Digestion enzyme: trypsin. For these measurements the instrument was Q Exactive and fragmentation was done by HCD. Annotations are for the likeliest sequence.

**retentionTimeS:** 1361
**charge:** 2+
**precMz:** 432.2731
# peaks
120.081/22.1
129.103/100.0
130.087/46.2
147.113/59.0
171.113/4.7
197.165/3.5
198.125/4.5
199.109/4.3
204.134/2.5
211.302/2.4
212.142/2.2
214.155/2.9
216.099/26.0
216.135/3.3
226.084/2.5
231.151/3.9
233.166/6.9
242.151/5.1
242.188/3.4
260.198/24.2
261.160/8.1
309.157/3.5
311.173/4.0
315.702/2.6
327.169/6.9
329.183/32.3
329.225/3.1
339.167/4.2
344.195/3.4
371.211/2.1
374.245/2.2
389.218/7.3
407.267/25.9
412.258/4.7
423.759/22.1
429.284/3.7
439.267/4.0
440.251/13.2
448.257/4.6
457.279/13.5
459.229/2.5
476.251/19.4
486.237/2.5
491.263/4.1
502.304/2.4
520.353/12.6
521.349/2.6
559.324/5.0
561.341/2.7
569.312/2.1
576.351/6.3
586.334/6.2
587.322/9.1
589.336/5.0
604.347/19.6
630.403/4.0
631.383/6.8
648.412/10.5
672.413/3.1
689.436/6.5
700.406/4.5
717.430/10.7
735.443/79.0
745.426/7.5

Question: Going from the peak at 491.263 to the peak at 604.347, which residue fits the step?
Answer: Delta = 113.084; match: leucine or isoleucine (L/I) (residue mass 113.084).

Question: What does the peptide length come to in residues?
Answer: 7 residues long.

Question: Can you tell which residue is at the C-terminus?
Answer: The residue is lysine (K).

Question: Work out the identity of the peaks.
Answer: y1 at 147.113, y2 at 260.198, y4 at 520.353, y5 at 648.412, y6 at 735.443, b2 at 216.135, b3 at 344.195, b4 at 491.263, b5 at 604.347, b6 at 717.430, y1-H2O at 129.103, y1-NH3 at 130.087, y2-H2O at 242.188, y5-NH3 at 631.383, b2-H2O at 198.125, b2-NH3 at 199.109, b3-NH3 at 327.169, b5-H2O at 586.334, b5-NH3 at 587.322, b6-NH3 at 700.406, a5 at 576.351, a6 at 689.436, precursor-NH3++ at 423.759, internal SQ at 216.099, internal FL-CO at 233.166, internal FL at 261.160, internal FLI at 374.245, internal QFL at 389.218, internal SQFL at 476.251, internal QFLI at 502.304, imm(F) at 120.081

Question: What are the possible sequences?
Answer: {"KSQFLIK": 0.99}

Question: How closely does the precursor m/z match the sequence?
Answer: m/z (calc) = 432.2711; error = +4.6 ppm.

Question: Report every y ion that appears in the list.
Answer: y1, y2, y4, y5 and y6.

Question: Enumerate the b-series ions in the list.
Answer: b2, b3, b4, b5 and b6.